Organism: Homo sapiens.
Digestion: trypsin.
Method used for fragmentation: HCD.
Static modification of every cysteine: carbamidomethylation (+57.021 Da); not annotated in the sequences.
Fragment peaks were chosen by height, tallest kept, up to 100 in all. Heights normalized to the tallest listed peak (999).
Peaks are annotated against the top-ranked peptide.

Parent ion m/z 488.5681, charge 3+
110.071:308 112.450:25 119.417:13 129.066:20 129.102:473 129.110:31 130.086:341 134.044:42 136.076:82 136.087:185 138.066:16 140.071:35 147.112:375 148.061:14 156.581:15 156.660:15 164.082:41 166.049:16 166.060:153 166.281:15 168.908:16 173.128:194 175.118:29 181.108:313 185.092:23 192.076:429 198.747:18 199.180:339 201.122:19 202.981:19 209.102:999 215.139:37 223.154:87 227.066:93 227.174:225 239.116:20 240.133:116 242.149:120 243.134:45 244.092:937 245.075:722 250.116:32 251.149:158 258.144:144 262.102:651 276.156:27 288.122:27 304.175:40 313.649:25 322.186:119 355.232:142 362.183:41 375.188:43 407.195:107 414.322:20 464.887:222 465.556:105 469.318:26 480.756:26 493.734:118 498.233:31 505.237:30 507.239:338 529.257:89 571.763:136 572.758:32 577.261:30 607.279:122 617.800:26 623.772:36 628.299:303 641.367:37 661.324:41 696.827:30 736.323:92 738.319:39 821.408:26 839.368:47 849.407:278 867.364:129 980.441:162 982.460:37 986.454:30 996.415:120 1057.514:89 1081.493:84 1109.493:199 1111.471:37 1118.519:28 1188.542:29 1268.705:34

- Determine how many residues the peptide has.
  It contains 12 residues.

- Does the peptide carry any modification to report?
  Nope.

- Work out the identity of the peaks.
  - y1 +K, 147.112
- y2 +E, 276.156
- y3 +M, 407.195
- y5 +AE, 607.279
- y8^2 +YRS, 507.239
- y9^2 +E, 571.763
- y10^2 +L, 628.299
- y11^2 +H, 696.827
- y11^3, 464.887
- b2 +AH, 209.102
- b3 +L, 322.186
- b9, 1057.514
- b9^2, 529.257
- b10 +M, 1188.542
- y1-18, 129.102
- y1-17, 130.086
- y2-18, 258.144
- y8-18^2, 498.233
- b3-18, 304.175
- a2, 181.108
- immonium H, 110.071
- immonium Y, 136.076

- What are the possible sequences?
  AHLEYRSAEMEK
Probability: 99%